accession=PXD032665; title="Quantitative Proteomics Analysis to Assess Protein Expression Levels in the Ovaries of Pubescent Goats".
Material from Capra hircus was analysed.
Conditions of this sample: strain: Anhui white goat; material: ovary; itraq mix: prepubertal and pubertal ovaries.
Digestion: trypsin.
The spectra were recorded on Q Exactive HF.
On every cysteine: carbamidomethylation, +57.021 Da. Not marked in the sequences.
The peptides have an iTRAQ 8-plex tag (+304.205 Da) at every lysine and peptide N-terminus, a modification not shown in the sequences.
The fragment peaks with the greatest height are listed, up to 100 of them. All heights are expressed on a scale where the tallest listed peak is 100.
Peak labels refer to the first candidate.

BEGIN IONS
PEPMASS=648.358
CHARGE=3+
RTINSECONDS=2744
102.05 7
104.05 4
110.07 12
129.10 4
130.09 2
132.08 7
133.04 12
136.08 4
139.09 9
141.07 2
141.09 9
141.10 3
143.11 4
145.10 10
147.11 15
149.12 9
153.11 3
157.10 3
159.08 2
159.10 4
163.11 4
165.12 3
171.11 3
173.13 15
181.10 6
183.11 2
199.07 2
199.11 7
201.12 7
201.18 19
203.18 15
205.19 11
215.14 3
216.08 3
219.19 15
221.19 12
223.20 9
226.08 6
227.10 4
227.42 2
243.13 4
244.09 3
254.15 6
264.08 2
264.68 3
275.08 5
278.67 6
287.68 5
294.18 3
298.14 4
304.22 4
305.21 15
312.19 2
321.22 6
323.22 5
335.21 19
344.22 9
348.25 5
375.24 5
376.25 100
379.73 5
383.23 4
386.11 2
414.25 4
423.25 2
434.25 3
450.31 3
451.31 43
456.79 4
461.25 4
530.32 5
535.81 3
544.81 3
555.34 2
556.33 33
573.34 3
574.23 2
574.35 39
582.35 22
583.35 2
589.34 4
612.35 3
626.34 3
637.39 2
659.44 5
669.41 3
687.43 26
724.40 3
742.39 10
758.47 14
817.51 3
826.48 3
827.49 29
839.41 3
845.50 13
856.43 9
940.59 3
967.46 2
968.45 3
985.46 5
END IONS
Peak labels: {"y_1 +K": 451.31, "y_2 +M": 582.35, "y_3 +C": 742.39, "y_4 +N": 856.43, "y_5 +E": 985.46, "b_1 +A": 376.25, "b_3 +PT": 574.35, "b_4 +L": 687.43, "b_5 +A": 758.47, "b_6 +S": 845.50, "y_4-17": 839.41, "y_5-18": 967.46, "y_5-17": 968.45, "b_3-18": 556.33, "b_4-18": 669.41, "b_6-18": 827.49, "a_1": 348.25, "a_4": 659.44, "a_6": 817.51, "int. AS": 159.08, "int. PT-28": 171.11, "int. SL-28": 173.13, "int. PT-18": 181.10, "int. PT": 199.11, "int. SL": 201.12, "int. LE": 243.13, "int. NC": 275.08, "int. PTL-18": 294.18, "int. PTL": 312.19, "int. PTLA": 383.23, "immonium E": 102.05, "immonium M": 104.05, "immonium C(cam)": 133.04, "intact tag": 305.21}
Leading candidate: APTLASLENCMK, probability 99%
Modifications: only the fixed ones; Chemical formula: C69[13C]14H143N21[15N]2O25S2; Calculated mass: 1942.0477 Da; Matched intensity: 57%; Backbone bonds with an ion: 10 of 11; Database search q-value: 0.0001; Residues the ladder does not order: P2-T3